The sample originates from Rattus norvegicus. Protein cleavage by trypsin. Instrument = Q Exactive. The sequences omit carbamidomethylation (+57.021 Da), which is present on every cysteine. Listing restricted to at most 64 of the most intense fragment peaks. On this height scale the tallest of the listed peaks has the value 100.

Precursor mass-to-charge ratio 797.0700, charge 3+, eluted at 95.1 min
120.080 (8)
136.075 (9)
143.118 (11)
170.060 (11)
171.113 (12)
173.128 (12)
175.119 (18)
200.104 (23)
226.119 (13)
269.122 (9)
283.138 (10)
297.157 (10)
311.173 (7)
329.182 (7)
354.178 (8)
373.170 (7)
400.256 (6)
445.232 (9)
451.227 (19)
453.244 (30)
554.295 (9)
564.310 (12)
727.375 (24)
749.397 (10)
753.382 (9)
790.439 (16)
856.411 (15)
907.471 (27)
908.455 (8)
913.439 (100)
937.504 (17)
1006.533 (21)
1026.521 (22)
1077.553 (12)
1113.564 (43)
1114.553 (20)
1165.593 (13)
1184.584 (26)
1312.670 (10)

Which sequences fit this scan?
VAGPQPAQTGVAQASLGEYLFER
How sure: 0.90

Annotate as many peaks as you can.
913.439  y7
1113.564  y9
453.244  b5
907.471  b10
1184.584  y10
727.375  y5
200.104  AQ internal
1026.521  y8
1006.533  b11
451.227  y3
175.119  y1
856.411  y6
226.119  y3^2+
1077.553  b12
564.310  y4
171.113  b2
143.118  a2
749.397  b8
297.157  QPA internal
283.138  GPQ internal
1312.670  y11
554.295  PAQTGV internal
136.075  immonium Y
354.178  AGPQ internal
120.080  immonium F
329.182  TGVA internal